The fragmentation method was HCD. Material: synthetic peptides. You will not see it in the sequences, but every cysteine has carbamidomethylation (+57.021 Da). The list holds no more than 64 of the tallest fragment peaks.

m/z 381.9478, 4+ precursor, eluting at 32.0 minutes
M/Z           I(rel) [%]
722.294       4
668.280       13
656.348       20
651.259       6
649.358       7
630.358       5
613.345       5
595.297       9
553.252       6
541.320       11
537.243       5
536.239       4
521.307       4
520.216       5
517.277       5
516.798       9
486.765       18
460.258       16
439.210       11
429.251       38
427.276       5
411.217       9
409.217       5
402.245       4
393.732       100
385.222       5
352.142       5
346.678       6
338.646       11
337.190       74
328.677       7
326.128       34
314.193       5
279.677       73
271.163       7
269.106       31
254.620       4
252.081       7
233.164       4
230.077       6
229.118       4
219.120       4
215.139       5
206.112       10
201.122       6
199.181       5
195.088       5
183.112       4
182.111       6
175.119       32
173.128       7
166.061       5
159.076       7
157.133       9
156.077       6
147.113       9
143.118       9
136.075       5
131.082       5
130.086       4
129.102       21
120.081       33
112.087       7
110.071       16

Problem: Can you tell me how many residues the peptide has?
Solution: The peptide is 13 residues long.

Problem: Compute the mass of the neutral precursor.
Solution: 1523.762 Da, from (m/z − 1.00728) × 4.

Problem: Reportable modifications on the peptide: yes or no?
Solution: The answer is no.

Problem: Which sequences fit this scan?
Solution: MHGLNDALDNLRR, 0.99

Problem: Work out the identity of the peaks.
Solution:
110.071,imm(H)
112.087,imm(R-NH3)
175.119,y1
195.088,internal-HG
201.122,internal-LD-CO
229.118,internal-LD
230.077,internal-ND
269.106,b2
271.163,y4-NH3(2+)
279.677,y4(2+)
314.193,y2-NH3
326.128,b3
328.677,y5-NH3(2+)
337.190,y5(2+)
385.222,y6-NH3(2+)
393.732,y6(2+)
411.217,a4
427.276,y3-NH3
429.251,y7(2+)
439.210,b4
486.765,y8(2+)
541.320,y4-NH3
553.252,b5
651.259,b6-NH3
656.348,y5-NH3
668.280,b6
722.294,b7-NH3

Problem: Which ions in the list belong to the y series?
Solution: y1, y4, y5, y6, y7 and y8.

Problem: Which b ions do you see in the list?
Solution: b2, b3, b4, b5 and b6.